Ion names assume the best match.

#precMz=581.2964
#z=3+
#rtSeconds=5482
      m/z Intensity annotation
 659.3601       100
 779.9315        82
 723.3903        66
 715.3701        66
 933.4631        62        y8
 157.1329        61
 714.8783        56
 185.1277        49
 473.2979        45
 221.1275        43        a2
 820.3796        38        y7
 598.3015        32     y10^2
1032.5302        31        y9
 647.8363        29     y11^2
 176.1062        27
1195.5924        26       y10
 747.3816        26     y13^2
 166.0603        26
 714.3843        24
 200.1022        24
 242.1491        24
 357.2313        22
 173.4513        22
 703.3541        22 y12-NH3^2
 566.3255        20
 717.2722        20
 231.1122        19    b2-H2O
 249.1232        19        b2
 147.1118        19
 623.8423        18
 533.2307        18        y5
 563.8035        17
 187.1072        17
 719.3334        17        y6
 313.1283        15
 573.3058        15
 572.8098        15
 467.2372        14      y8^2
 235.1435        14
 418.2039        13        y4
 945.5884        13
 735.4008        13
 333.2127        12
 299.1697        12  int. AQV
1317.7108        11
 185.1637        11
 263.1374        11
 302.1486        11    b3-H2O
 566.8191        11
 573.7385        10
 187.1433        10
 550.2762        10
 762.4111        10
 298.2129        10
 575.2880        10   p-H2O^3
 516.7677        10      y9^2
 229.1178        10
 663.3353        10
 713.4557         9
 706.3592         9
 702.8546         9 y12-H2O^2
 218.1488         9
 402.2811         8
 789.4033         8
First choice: FTAQVYVLTK(+58.01)DEGGR
Confidence in the match: 0.75
Alternatives: something unlisted 0.25
Observed mass: 1740.867 Da

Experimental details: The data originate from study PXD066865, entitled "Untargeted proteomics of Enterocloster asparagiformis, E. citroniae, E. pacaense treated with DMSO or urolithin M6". Anaerobic cultures treated 4 h with 50 µM urolithin M6 or DMSO; cells pelleted, PBS-washed, sonicated in Tris/NaCl lysis buffer with protease inhibitors; soluble proteins analysed by untargeted LC-MS/MS on an Orbitrap Fusion. Conditions of this sample: material: cell lysate; treatment: vehicle (DMSO); time: 4 h. Cleaved with trypsin. The spectra were recorded on Orbitrap Fusion.